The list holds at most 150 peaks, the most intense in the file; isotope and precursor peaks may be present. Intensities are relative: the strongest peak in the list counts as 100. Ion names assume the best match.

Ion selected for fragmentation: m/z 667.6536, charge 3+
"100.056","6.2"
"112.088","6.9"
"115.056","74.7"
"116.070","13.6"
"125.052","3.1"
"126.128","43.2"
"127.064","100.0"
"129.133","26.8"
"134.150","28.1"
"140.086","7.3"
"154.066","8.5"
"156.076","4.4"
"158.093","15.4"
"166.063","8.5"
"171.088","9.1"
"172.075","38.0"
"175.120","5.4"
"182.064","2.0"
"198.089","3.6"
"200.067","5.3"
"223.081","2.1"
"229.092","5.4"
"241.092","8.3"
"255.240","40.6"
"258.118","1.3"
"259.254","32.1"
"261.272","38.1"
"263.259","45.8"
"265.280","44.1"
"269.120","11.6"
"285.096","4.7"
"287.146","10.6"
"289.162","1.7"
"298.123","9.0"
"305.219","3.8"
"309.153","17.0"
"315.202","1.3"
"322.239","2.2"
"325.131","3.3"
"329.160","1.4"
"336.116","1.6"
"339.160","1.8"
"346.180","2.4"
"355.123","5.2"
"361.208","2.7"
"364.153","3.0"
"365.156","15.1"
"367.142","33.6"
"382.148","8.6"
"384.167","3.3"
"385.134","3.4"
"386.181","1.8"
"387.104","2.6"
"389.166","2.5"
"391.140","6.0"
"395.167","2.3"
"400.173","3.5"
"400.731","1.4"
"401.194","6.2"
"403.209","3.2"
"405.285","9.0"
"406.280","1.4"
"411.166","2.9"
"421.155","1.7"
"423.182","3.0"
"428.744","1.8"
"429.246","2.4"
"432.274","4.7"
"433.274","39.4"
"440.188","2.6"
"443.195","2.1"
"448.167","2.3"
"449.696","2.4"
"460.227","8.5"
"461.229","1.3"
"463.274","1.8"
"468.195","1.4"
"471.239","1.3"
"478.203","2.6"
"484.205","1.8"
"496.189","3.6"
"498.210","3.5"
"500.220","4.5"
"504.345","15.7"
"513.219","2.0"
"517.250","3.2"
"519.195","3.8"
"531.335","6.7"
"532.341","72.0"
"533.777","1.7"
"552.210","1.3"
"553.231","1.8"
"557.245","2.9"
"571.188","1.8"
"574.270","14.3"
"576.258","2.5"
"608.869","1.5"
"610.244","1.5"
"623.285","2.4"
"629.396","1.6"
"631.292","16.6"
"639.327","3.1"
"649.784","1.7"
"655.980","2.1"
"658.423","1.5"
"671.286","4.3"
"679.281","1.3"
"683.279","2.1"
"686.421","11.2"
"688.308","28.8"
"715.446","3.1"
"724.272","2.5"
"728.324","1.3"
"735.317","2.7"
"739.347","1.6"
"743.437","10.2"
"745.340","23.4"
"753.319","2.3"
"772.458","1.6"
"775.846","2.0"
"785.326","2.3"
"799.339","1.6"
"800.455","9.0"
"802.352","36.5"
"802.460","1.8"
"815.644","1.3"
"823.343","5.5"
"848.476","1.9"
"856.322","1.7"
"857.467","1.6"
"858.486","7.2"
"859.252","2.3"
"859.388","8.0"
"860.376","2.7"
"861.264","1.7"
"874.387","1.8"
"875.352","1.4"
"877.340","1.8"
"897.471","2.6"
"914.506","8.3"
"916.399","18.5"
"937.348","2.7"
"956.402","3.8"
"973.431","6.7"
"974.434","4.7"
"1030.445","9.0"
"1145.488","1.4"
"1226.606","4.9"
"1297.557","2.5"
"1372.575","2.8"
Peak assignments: 175.120: y1, 289.162: y3, 346.180: y4, 403.209: y5, 460.227: y6, 517.250: y7, 574.270: y8, 631.292: y9, 688.308: y10, 745.340: y11, 802.352: y12, 859.388: y13, 916.399: y14, 973.431: y15, 1030.445: y16, 1372.575: y22, 735.317: y23^2, 433.274: b1, 532.341: b2, 629.396: b3, 686.421: b4, 743.437: b5, 800.455: b6, 857.467: b7, 914.506: b8, 158.093: y1-NH3, 329.160: y4-NH3, 386.181: y5-NH3, 443.195: y6-NH3, 500.220: y7-NH3, 557.245: y8-NH3, 671.286: y10-NH3, 785.326: y12-NH3, 956.402: y15-NH3, 897.471: b8-NH3, 405.285: a1, 504.345: a2, 658.423: a4, 715.446: a5, 229.092: GGGG internal, 112.088: imm. R-NH3, 126.128: tag reporter, 129.133: tag reporter, 134.150: tag reporter, 461.229: y6 13C, 974.434: y15 13C
Top hit: [TMTpro]-QVPGGGGGGGGGGGGGGGGGGGGGR
Match confidence: 0.99
Other contenders: none close
Modified residues: a TMTpro tag on the N-terminus
Elemental formula: C71[13C]7H126N30[15N]2O30
Explained intensity: 40%
Cleavages seen: 23 of 24
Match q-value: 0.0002
Residues the ladder does not order: none

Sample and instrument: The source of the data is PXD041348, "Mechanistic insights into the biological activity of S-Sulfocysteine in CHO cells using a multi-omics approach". The sample comes from Cricetulus griseus. Experimental condition: run type: fraction series; strain: CHO-K1 GS; material: cells; extract: tryptic peptides, high pH reversed-phase fraction; fraction: fraction 2. Protein cleavage by trypsin. Instrument for these spectra: timsTOF Pro.